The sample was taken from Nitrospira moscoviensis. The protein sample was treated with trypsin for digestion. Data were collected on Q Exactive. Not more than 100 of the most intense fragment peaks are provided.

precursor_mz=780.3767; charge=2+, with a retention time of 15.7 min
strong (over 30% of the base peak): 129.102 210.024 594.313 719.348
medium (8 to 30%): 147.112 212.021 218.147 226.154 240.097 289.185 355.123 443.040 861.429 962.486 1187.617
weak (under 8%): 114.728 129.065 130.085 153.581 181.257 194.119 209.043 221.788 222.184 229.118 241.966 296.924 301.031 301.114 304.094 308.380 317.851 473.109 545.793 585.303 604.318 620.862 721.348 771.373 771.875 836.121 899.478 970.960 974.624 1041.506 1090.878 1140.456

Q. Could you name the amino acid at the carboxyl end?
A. K, that is, lysine.

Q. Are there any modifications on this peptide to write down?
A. No, nothing to report.

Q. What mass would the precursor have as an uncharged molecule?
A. The neutral mass is 1558.739 Da, from (m/z − 1.00728) × 2.

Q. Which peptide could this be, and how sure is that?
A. EQDPKTGEEGSIAAK
How sure: 0.99
Other possibilities: none close

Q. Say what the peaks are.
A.
| m/z | ion |
|---|---|
| 129.10 | y(1)-H2O |
| 130.09 | y(1)-NH3 |
| 147.11 | y(1) |
| 218.15 | y(2) |
| 240.10 | b(2)-H2O |
| 289.19 | y(3) |
| 355.12 | b(3)-H2O |
| 545.79 | y(11)++ |
| 585.30 | y(12)-H2O++ |
| 594.31 | y(12)++ |
| 771.37 | p-H2O++ |
| 771.88 | p-NH3++ |
| 861.43 | y(9) |
| 962.49 | y(10) |
| 1140.46 | b(11)-H2O |
| 1187.62 | y(12) |

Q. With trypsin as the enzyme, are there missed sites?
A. Count: 1. Location: after K5.

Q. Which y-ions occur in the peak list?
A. y1, y2, y3, y9, y10, y11 and y12.